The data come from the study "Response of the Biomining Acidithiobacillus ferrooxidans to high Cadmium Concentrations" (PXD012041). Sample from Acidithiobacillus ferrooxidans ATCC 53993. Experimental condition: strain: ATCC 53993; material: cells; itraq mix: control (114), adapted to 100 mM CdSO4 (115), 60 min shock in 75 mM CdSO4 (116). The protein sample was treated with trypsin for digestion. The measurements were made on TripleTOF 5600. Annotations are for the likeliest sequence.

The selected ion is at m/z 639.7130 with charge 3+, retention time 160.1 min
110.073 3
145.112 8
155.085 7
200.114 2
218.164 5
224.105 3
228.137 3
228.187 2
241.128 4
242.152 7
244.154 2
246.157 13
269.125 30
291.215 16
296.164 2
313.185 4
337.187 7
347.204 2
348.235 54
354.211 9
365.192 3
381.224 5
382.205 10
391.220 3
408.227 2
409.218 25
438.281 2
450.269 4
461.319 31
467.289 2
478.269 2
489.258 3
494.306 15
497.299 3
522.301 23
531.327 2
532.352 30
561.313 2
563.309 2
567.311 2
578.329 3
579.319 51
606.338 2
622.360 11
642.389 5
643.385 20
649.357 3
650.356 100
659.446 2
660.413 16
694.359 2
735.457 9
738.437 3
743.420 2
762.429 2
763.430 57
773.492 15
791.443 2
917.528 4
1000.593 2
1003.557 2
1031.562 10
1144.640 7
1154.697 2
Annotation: 291.215 is y1+, 348.235 is y2+, 461.319 is y3+, 532.352 is y4+, 660.413 is y5+, 773.492 is y6+, 1154.697 is y10+, 246.157 is b1+, 409.218 is b2+, 522.301 is b3+, 579.319 is b4+, 650.356 is b5+, 763.430 is b6+, 917.528 is b8+, 1031.562 is b9+, 1144.640 is b10+, 643.385 is y5-NH3+, 561.313 is b4-H2O+, 218.164 is a1+, 381.224 is a2+, 494.306 is a3+, 1003.557 is a9+, 269.125 is internal-PGN, 313.185 is internal-LQA, 382.205 is internal-LPGN
Proposed sequence: [iTRAQ4plex]-TYIGALPGNILQALGK[iTRAQ4plex]
Certainty: very high
Calculated monoisotopic mass: 1916.1339 Da; Share of listed intensity explained: 80%; Source protein: Lon protease (lon-2, B7J6T4); Residues: 407-422; Measured neutral mass: 1916.117 Da; Order not shown by the fragments: P7-G8